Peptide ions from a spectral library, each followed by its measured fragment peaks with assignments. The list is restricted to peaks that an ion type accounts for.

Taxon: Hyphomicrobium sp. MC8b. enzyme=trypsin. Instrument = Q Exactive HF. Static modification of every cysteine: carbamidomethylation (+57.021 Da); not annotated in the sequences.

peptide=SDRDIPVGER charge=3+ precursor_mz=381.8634
86.097 <999> imm L/I
112.087 <88> imm R-NH3
158.092 <185> y1-NH3
159.076 <85> int(GE-CO)
169.134 <209> int(PV-CO)
175.119 <612> y1
187.071 <42> int(GE)
197.128 <81> int(PV)
272.135 <44> int(DR)
359.167 <72> b3
361.183 <478> y3
460.252 <327> y4
474.194 <808> b4
557.304 <178> y5
559.285 <172> a5
587.278 <216> b5
Confidence in the match: secure

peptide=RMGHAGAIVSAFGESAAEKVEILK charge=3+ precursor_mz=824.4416
187.071 <81> int(GE)
260.197 <132> y2
305.647 <376> b6++
341.166 <999> b7++
373.280 <79> y3
397.708 <609> b8++
447.242 <265> b9++
481.753 <552> b10-H2O++
490.759 <248> b10++
502.322 <75> y4
517.273 <343> b11-H2O++
526.275 <143> b11++
601.390 <81> y5
628.327 <109> b13++
653.334 <91> a7
681.324 <384> b7
729.483 <105> y6
766.417 <140> a8
794.409 <323> b8
858.528 <100> y7
865.482 <132> a9
893.479 <204> b9
929.567 <162> y8
962.492 <78> b10-H2O
980.509 <77> b10
1000.606 <107> y9
1023.555 <199> a11
1051.544 <330> b11
1087.637 <178> y10
1170.618 <114> a12
1198.611 <97> b12
1273.704 <249> y12
1420.768 <143> y13
1578.836 <89> y15
Confidence in the match: secure